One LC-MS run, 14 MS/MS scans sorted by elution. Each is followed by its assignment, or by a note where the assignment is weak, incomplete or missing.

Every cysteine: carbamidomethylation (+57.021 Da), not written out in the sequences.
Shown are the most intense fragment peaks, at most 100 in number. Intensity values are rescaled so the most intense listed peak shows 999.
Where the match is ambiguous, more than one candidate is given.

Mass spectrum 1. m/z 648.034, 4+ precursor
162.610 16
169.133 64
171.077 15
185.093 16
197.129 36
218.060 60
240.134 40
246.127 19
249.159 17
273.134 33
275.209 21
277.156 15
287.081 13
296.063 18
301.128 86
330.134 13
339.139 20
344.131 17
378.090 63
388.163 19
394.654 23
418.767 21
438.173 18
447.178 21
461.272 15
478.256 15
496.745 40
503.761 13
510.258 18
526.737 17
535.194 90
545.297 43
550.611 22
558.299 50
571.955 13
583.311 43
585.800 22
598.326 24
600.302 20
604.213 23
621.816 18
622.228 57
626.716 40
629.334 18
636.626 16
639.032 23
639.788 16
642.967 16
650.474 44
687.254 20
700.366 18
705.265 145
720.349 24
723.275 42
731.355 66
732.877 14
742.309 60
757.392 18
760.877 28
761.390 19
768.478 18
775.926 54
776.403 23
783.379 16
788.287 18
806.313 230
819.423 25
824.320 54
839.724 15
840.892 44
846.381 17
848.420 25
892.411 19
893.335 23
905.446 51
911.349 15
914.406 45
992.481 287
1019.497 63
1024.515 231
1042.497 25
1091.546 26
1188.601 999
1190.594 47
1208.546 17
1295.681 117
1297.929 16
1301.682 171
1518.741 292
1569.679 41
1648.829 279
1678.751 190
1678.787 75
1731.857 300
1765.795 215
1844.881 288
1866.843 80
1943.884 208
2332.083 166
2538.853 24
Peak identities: 275.209 [y2]; 461.272 [y4]; 598.326 [y5]; 761.390 [y6]; 848.420 [y7]; 905.446 [y8]; 992.481 [y9]; 496.745 [y9^2]; 1091.546 [y10]; 1188.601 [y11]; 1301.682 [y12]; 731.355 [y13^2]; 1518.741 [y14]; 1678.751 [y15]; 1765.795 [y16]; 1866.843 [y17]; 301.128 [b2]; 388.163 [b3]; 535.194 [b4]; 622.228 [b5]; 723.275 [b6]; 824.320 [b7]; 911.349 [b8]; 585.800 [y11-H2O^2]; 604.213 [b5-H2O]; 705.265 [b6-H2O]; 806.313 [b7-H2O]; 893.335 [b8-H2O]; 447.178 [b8-H2O^2]; 273.134 [a2]; 169.133 [PV-CO internal]; 197.129 [PV internal]; 218.060 [CG internal]; 378.090 [CGC internal]
ID: HYSM(ox)STTSCGCLPVSGSYHGEKK 99%
Measured neutral mass: 2588.107 Da
Termini: one end was not made by the enzyme

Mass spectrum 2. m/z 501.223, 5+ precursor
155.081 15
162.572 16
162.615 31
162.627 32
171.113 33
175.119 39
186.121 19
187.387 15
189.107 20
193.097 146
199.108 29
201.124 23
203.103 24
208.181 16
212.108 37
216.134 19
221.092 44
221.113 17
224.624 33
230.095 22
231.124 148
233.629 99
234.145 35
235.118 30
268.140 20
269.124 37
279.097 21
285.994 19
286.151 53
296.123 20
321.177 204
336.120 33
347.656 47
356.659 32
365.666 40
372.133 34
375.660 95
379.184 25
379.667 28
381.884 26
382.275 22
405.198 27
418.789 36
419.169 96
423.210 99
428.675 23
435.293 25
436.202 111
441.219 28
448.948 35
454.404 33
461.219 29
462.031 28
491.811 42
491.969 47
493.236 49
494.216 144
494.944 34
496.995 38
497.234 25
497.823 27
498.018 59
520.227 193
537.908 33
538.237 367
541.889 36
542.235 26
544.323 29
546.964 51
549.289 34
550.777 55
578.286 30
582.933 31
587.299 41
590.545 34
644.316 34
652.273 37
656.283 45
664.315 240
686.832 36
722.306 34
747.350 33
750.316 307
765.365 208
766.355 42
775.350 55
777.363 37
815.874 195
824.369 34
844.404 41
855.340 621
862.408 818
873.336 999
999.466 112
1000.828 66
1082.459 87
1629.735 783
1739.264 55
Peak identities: 234.145 [y2]; 321.177 [y3]; 436.202 [y4]; 549.289 [y5]; 664.315 [y6]; 765.365 [y7]; 862.408 [y8]; 999.466 [y9]; 686.832 [y12^2]; 1629.735 [y14]; 286.151 [b2]; 423.210 [b3]; 212.108 [b3^2]; 538.237 [b4]; 379.667 [b6^2]; 216.134 [y2-H2O]; 747.350 [y7-H2O]; 844.404 [y8-H2O]; 268.140 [b2-H2O]; 269.124 [b2-NH3]; 405.198 [b3-H2O]; 203.103 [b3-H2O^2]; 520.227 [b4-H2O]; 855.340 [b7-H2O]; 1082.459 [b18-H2O^2]; 171.113 [PT-CO internal]; 193.097 [GY-CO internal]; 199.108 [PT internal]; 221.092 [GY internal]; 235.118 [HP internal]; 279.097 [YD internal]; 336.120 [N(deam)GY internal]; 372.133 [PCN internal]
ID: ERHN(deam)GYDPCNMKHPTDLDSSK 99%
Measured neutral mass: 2501.079 Da

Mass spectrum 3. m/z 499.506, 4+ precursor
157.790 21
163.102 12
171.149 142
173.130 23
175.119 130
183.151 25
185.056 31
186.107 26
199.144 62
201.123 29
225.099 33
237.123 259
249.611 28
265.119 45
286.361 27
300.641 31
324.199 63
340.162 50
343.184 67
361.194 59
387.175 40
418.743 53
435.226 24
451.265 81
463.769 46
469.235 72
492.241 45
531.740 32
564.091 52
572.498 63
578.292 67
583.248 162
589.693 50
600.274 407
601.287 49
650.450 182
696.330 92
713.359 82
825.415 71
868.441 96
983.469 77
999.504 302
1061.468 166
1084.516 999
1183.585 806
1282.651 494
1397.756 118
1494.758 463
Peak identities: 361.194 [y6^2]; 868.441 [y7]; 983.469 [y8]; 492.241 [y8^2]; 1084.516 [y9]; 1183.585 [y10]; 1282.651 [y11]; 600.274 [b5]; 300.641 [b5^2]; 713.359 [b6]; 340.162 [b3-NH3]; 583.248 [b5-NH3]; 696.330 [b6-NH3]; 171.149 [VV-CO internal]; 173.130 [VT-CO internal]; 199.144 [VV internal]; 201.123 [VT internal]; 225.099 [HS internal]
ID: NNKNEIVVTDFHNHSVK 90%
Measured neutral mass: 1993.995 Da
Termini: one end was not made by the enzyme

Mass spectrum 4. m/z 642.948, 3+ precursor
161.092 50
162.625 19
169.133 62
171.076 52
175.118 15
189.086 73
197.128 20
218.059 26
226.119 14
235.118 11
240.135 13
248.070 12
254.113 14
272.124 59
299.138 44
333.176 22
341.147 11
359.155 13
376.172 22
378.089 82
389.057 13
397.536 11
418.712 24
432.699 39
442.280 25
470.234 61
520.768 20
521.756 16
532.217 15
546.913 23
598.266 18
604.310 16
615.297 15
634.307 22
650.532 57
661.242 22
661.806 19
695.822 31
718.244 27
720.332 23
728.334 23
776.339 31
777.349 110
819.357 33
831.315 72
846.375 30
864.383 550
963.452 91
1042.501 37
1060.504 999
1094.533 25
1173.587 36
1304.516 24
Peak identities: 333.176 [y3]; 470.234 [y4]; 720.332 [y6]; 777.349 [y7]; 864.383 [y8]; 432.699 [y8^2]; 963.452 [y9]; 1060.504 [y10]; 1173.587 [y11]; 695.822 [y13^2]; 819.357 [y15^2]; 189.086 [b2]; 846.375 [y8-H2O]; 1042.501 [y10-H2O]; 171.076 [b2-H2O]; 272.124 [b3-H2O]; 359.155 [b4-H2O]; 161.092 [a2]; 169.133 [PV-CO internal]; 197.128 [PV internal]; 218.059 [CG internal]; 248.070 [SC internal]; 378.089 [CGC internal]
ID: STTSCGCLPVSGSYHGEK 99%
Measured neutral mass: 1925.822 Da
Termini: one end was not made by the enzyme

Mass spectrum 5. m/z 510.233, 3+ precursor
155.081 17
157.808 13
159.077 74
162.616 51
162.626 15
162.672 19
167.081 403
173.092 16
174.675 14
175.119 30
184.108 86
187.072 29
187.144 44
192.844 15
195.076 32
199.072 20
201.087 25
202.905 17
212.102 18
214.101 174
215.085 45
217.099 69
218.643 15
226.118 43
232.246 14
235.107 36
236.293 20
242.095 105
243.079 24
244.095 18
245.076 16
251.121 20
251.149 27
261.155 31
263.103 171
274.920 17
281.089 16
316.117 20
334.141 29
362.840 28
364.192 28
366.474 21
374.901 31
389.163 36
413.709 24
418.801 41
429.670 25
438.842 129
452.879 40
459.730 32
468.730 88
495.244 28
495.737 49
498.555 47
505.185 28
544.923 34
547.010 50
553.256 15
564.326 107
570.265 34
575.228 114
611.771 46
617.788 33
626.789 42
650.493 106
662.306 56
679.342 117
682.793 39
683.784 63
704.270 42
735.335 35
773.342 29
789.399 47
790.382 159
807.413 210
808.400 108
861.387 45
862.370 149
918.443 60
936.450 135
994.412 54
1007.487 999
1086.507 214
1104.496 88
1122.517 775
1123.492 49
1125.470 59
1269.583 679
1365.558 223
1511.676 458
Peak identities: -
ID: no reliable match
Measured neutral mass: 1527.677 Da

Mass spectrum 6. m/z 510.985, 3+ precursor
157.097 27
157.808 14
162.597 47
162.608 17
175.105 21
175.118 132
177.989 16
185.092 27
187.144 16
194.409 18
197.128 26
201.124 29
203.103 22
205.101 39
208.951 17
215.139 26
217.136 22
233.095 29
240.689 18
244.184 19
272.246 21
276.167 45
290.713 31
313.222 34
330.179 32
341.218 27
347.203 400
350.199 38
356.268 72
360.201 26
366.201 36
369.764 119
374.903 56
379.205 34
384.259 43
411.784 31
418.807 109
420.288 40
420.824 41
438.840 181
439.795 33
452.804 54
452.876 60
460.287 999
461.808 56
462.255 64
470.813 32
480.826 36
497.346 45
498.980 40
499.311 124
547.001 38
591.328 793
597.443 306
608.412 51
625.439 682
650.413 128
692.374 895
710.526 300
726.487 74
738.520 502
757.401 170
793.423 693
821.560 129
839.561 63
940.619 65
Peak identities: 175.118 [y1]; 276.167 [y2]; 347.203 [y3]; 460.287 [y4]; 591.328 [y5]; 692.374 [y6]; 793.423 [y7]; 625.439 [b6]; 313.222 [b6^2]; 738.520 [b7]; 369.764 [b7^2]; 420.288 [b8^2]; 940.619 [b9]; 470.813 [b9^2]; 330.179 [y3-NH3]; 608.412 [b6-NH3]; 821.560 [b8-H2O]; 461.808 [b9-H2O^2]; 597.443 [a6]; 710.526 [a7]; 175.105 [TT-CO internal]; 185.092 [TT-H2O internal]; 187.144 [LT-CO internal]; 197.128 [LT-H2O internal]; 203.103 [TT internal]; 205.101 [TM-CO internal]; 215.139 [LT internal]; 233.095 [TM internal]
ID: K(me)LKGAILTTMLATR 45%; KLK(me)GAILTTMLATR 45%
Measured neutral mass: 1529.933 Da

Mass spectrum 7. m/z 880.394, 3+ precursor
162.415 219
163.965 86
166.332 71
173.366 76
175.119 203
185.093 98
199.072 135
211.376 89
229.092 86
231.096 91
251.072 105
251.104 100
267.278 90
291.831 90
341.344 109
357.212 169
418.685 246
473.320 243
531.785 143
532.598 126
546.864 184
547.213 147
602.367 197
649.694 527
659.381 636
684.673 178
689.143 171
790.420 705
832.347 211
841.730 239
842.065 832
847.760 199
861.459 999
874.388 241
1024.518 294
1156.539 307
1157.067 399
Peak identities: 175.119 [y1]; 473.320 [y4]; 602.367 [y5]; 659.381 [y6]; 790.420 [y7]; 861.459 [y8]; 1024.518 [y9]; 231.096 [b2]; 874.388 [prec-H2O^3]
ID: ETGN(deam)GT(ph)LSRTSLDDSYAMGEGLKR 85%
Measured neutral mass: 2638.160 Da

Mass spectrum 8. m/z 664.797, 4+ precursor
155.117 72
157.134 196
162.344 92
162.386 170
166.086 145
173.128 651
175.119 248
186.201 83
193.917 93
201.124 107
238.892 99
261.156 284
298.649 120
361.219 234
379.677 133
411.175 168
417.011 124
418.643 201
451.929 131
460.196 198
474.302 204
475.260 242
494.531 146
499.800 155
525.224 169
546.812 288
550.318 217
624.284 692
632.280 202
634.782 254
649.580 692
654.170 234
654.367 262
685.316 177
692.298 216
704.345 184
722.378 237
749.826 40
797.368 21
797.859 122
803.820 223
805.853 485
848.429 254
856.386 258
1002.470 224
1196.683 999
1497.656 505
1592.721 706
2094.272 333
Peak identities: 261.156 [y2]; 1002.470 [y8]; 634.782 [y10^2]; 692.298 [y11^2]; 1497.656 [y12]; 805.853 [y13^2]; 411.175 [b3]; 525.224 [b4]; 624.284 [b5]; 797.368 [y6-NH3]; 1592.721 [y13-H2O]
ID: SWHNVYCVINN(deam)HEMGFYKDNK 75%; SWHNVYCVIN(deam)NHEMGFYKDNK 10%
Measured neutral mass: 2655.159 Da

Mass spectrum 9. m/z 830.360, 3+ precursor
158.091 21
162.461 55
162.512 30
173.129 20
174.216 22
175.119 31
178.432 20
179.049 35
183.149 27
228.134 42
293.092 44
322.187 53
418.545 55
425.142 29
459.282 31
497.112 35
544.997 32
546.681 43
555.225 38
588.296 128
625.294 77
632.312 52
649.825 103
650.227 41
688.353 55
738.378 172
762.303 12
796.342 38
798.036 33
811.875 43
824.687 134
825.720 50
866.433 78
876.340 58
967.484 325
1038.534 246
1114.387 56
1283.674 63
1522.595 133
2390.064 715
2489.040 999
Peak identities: 175.119 [y1]; 322.187 [y2]; 625.294 [y5]; 738.378 [y6]; 866.433 [y7]; 967.484 [y8]; 1038.534 [y9]; 588.296 [y10^2]; 688.353 [y12^2]; 1114.387 [b10]; 1522.595 [b14]; 876.340 [b16^2]; 158.091 [y1-NH3]; 824.687 [prec-NH3^3]
ID: SGPGRS(ph)MDMDISHATQISSEFR 45%; S(ph)GPGRSMDMDISHATQISSEFR 45%
Measured neutral mass: 2488.058 Da

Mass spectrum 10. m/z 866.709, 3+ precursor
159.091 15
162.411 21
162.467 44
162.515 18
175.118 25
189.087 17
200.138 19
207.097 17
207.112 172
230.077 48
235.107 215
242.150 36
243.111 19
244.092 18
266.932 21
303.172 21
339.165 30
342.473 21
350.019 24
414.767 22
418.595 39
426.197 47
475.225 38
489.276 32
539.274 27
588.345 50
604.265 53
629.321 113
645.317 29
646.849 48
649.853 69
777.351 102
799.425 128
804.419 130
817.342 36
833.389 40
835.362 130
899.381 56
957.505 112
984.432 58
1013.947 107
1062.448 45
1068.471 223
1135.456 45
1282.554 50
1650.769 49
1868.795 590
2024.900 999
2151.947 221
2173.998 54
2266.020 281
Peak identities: -
ID: no peptide assigned
Measured neutral mass: 2597.105 Da

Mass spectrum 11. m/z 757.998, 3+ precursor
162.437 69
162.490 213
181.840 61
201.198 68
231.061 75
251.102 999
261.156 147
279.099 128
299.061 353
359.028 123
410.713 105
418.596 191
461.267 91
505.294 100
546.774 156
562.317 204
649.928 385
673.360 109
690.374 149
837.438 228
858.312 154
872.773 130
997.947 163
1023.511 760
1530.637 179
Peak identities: 261.156 [y2]; 461.267 [y4]; 562.317 [y5]; 690.374 [y6]; 837.438 [y7]; 1023.511 [y9]; 279.099 [b2]; 673.360 [y6-NH3]; 410.713 [y7-NH3^2]; 251.102 [a2]
ID: DYDNDGGHDFIGEFQTTVNK 90%
Measured neutral mass: 2270.972 Da
Termini: one end was not made by the enzyme

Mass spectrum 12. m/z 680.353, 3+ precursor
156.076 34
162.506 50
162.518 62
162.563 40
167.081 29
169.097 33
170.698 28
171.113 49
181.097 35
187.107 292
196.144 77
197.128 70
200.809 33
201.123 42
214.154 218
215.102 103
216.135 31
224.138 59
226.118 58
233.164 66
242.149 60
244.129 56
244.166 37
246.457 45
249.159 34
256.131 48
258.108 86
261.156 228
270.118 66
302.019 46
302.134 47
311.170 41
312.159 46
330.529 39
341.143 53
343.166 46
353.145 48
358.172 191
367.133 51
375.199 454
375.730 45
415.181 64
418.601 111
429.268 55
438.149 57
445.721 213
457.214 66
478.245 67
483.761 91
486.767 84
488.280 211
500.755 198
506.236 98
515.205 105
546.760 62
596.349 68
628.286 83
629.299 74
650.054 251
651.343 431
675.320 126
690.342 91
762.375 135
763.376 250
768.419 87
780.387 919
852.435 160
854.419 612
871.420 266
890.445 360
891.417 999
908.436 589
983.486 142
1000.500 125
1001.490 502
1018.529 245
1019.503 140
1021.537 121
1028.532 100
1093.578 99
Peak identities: 261.156 [y2]; 375.199 [y3]; 488.280 [y4]; 651.343 [y5]; 780.387 [y6]; 908.436 [y7]; 1021.537 [y8]; 242.149 [b2]; 1018.529 [b9]; 244.129 [y2-NH3]; 358.172 [y3-NH3]; 762.375 [y6-H2O]; 763.376 [y6-NH3]; 890.445 [y7-H2O]; 891.417 [y7-NH3]; 445.721 [y7-H2O^2]; 224.138 [b2-H2O]; 311.170 [b3-H2O]; 312.159 [b3-NH3]; 854.419 [b8-NH3]; 1000.500 [b9-H2O]; 1001.490 [b9-NH3]; 500.755 [b9-H2O^2]; 214.154 [a2]; 201.123 [LS internal]; 216.135 [SK internal]; 258.108 [QE internal]; 415.181 [PTTD internal]
ID: QLSKPTTDFLQEYLNNK 99%
Measured neutral mass: 2038.037 Da
Termini: one end was not made by the enzyme

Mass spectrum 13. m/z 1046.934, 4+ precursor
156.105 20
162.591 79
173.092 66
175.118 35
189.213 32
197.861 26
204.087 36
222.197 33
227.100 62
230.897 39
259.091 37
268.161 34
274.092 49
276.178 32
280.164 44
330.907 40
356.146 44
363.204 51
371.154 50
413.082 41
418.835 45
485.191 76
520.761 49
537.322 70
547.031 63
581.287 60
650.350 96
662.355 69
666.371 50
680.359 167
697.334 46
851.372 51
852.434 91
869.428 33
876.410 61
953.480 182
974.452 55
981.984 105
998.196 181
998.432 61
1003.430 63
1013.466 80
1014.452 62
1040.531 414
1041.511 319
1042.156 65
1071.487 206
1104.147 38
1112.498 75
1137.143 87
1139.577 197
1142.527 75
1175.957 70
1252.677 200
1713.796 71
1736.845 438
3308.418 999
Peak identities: 175.118 [y1]; 537.322 [y4]; 852.434 [y6]; 953.480 [y7]; 1040.531 [y8]; 520.761 [y8^2]; 1139.577 [y9]; 1252.677 [y10]; 1736.845 [y14]; 981.984 [y16^2]; 173.092 [b2]; 371.154 [b4-H3PO4]; 581.287 [b6-H3PO4]; 680.359 [b7-H3PO4]; 1175.957 [b22-H3PO4^2]; 356.146 [EPE internal]; 363.204 [SFK internal]
ID: TAES(ph)PLVSSGEADHENLAS(ph)S(ph)PEPEEELVSTWESFKR 25%; TAES(ph)PLVSS(ph)GEADHENLASS(ph)PEPEEELVSTWESFKR 25%; TAES(ph)PLVS(ph)SGEADHENLASS(ph)PEPEEELVSTWESFKR 20%; TAES(ph)PLVSS(ph)GEADHENLAS(ph)SPEPEEELVSTWESFKR 5%
Measured neutral mass: 4183.707 Da

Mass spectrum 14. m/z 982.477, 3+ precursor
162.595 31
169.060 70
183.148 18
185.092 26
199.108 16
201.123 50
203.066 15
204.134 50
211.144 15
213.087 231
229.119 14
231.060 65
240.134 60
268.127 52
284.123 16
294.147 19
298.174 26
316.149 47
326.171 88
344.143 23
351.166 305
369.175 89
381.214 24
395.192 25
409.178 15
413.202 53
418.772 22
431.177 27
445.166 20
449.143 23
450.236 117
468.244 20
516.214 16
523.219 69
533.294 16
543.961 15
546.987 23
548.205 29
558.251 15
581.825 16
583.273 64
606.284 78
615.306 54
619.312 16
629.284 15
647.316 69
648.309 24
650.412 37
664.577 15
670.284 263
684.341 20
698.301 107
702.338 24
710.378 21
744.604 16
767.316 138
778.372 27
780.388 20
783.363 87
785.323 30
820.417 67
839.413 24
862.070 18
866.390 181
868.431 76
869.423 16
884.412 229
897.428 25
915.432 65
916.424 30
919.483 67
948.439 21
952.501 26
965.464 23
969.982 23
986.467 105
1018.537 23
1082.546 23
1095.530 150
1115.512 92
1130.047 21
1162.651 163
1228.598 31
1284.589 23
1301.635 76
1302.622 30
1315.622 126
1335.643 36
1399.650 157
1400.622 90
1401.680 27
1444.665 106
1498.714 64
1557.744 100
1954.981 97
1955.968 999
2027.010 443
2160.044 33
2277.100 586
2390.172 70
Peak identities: 204.134 [y2]; 533.294 [y5]; 778.372 [y7]; 915.432 [y8]; 986.467 [y9]; 1115.512 [y10]; 558.251 [y10^2]; 1228.598 [y11]; 1315.622 [y12]; 1444.665 [y13]; 1557.744 [y14]; 1955.968 [y18]; 2027.010 [y19]; 1095.530 [y20^2]; 2277.100 [y21]; 2390.172 [y22]; 1301.635 [y24^2]; 231.060 [b2]; 344.143 [b3]; 897.428 [y8-H2O]; 606.284 [y11-NH3^2]; 969.982 [y18-NH3^2]; 1130.047 [y21-H2O^2]; 203.066 [a2]; 316.149 [a3]; 183.148 [IP-CO internal]; 185.092 [PD-CO internal]; 199.108 [PT internal]; 201.123 [IS internal]; 211.144 [IP internal]; 213.087 [PD internal]; 229.119 [DI internal]; 326.171 [DIP internal]; 413.202 [PDIS internal]
ID: N(deam)DIPDISYAPTSILESLEAHMNSLEGK 90%
Measured neutral mass: 2944.409 Da

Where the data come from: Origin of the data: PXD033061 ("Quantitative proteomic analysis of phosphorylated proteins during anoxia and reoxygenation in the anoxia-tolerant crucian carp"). The material is from Carassius carassius. The sample: material: brain; extract: phosphopeptides (TiO2 enrichment). Proteolysis was carried out with trypsin. Acquisition instrument: Q Exactive.